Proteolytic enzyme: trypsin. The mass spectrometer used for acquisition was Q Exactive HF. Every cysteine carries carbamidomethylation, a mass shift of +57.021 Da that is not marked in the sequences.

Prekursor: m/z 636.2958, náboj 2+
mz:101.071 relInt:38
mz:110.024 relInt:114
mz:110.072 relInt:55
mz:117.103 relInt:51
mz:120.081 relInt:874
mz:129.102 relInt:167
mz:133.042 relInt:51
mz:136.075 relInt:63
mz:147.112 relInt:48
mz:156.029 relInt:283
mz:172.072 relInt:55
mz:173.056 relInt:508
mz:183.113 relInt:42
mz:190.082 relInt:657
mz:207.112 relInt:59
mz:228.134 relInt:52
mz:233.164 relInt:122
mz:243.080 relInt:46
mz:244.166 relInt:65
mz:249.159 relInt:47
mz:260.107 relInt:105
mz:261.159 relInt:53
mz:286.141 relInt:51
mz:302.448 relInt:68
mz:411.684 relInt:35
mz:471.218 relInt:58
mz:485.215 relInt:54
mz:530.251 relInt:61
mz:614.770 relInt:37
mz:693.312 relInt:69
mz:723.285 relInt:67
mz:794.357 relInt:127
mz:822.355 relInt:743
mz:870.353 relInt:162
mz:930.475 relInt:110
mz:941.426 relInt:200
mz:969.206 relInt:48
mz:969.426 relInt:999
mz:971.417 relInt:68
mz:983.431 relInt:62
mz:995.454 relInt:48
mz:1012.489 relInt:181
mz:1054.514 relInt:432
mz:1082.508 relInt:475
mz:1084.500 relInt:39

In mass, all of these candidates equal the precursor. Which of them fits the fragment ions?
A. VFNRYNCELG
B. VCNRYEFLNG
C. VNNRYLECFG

The peptide is VCNRYEFLNG (B). The number of matched b and y ions is 0 for A, 10 for B and 0 for C.

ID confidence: very strong, 99%
Peak labels: b7 at 969.426; imm. F at 120.081; b6 at 822.355; y2 at 190.082; y2-NH3 at 173.056; b8 at 1082.508; a8 at 1054.514; a7 at 941.426; y8 at 1012.489; a6 at 794.357; internal-FL-CO at 233.164; b2 at 260.107; b5 at 693.312; imm. Y at 136.075; b4 at 530.251; y2-H2O at 172.072; b7 2+ at 485.215; internal-FL at 261.159; internal-LN at 228.134; imm. C(cam) at 133.042; y3-NH3 at 286.141; y8-NH3 at 995.454; b6 2+ at 411.684